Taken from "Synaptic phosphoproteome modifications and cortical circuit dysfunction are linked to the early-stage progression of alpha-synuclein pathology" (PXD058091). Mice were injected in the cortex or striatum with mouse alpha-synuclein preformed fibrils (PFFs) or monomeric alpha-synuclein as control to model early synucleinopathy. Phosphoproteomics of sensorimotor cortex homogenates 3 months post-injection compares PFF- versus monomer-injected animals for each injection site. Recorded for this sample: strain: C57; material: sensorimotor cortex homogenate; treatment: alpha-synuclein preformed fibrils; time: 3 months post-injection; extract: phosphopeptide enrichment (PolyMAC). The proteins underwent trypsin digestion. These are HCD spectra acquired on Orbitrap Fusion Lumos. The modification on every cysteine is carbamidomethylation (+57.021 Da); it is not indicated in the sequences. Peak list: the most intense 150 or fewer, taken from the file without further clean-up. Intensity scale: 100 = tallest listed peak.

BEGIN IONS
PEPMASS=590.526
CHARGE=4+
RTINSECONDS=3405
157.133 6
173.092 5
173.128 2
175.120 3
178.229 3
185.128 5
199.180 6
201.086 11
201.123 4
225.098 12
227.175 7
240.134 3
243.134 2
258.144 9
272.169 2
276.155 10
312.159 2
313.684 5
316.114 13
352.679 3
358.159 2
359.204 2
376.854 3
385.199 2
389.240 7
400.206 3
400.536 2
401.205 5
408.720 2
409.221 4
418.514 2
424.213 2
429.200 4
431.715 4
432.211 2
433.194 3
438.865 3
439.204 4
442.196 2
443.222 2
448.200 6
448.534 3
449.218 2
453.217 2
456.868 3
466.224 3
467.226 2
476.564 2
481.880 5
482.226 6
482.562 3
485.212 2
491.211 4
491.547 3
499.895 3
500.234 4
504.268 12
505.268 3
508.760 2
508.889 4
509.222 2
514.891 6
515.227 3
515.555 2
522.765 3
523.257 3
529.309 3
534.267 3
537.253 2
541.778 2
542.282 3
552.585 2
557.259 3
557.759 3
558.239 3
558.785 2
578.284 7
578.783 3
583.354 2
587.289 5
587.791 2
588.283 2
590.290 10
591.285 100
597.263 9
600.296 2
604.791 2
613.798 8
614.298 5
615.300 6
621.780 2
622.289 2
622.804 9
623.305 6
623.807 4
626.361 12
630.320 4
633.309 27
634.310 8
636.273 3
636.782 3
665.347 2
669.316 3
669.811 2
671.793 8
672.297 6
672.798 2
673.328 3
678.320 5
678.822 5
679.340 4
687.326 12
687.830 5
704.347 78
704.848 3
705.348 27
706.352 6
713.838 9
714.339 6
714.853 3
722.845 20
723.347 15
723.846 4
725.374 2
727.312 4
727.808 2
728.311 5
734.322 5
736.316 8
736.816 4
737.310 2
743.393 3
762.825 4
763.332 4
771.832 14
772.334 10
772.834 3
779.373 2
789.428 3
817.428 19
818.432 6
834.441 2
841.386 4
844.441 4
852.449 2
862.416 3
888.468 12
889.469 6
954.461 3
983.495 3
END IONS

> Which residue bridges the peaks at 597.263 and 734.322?
The spacing of 137.059 matches histidine (H), whose residue mass is 137.059.

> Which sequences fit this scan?
1) HSSLGDHKS[Phospho]LEAEALAEDIEK 99%

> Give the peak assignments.
157.133 -> internal AL-28; 173.092 -> internal EA-28; 173.128 -> internal SL-28; 185.128 -> internal AL; 201.086 -> internal EA; 201.123 -> internal SL; 225.098 -> b2; 243.134 -> internal LE; 258.144 -> y2-18; 276.155 -> y2; 316.114 -> internal AED; 352.679 -> y6^2; 358.159 -> internal EDI; 389.240 -> y3; 409.221 -> y7^2; 429.200 -> internal LAED; 431.715 -> b8^2; 448.200 -> b12^3; 448.534 -> b12^3 isotope; 466.224 -> b9-98^2; 491.211 -> b13^3; 491.547 -> b13^3 isotope; 504.268 -> y4; 505.268 -> y4 isotope; 514.891 -> b14^3; 515.227 -> b14^3 isotope; 522.765 -> b10-98^2; 552.585 -> b15^3; 587.289 -> b11-98^2; 587.791 -> b11-98^2 isotope; 588.283 -> y15^3; 597.263 -> b6; 600.296 -> y11-18^2; 615.300 -> y5-18; 622.804 -> b12-98^2; 623.305 -> b12-98^2 isotope; 623.807 -> b12-98^2 2nd isotope; 633.309 -> y5; 634.310 -> y5 isotope; 636.273 -> b11^2; 671.793 -> b12^2; 672.297 -> b12^2 isotope; 672.798 -> b12^2 2nd isotope; 687.326 -> y6-17; 704.347 -> y6; 705.348 -> y6 isotope; 706.352 -> y6 2nd isotope; 722.845 -> b14-98^2; 723.347 -> b14-98^2 isotope; 723.846 -> b14-98^2 2nd isotope; 727.312 -> b13-18^2; 727.808 -> b13-18^2 isotope; 734.322 -> b7; 736.316 -> b13^2; 736.816 -> b13^2 isotope; 762.825 -> b14-18^2; 763.332 -> b14-18^2 isotope; 771.832 -> b14^2; 772.334 -> b14^2 isotope; 772.834 -> b14^2 2nd isotope; 817.428 -> y7; 818.432 -> y7 isotope; 862.416 -> b8; 888.468 -> y8; 889.469 -> y8 isotope
Probably mixed in: HIVLSGGSTMYPGLPSR, 3+, precursor 591.31. Ions: 175.120 -> y1; 359.204 -> y3; 529.309 -> y5; 626.361 -> y6; 789.428 -> y7; 983.495 -> b10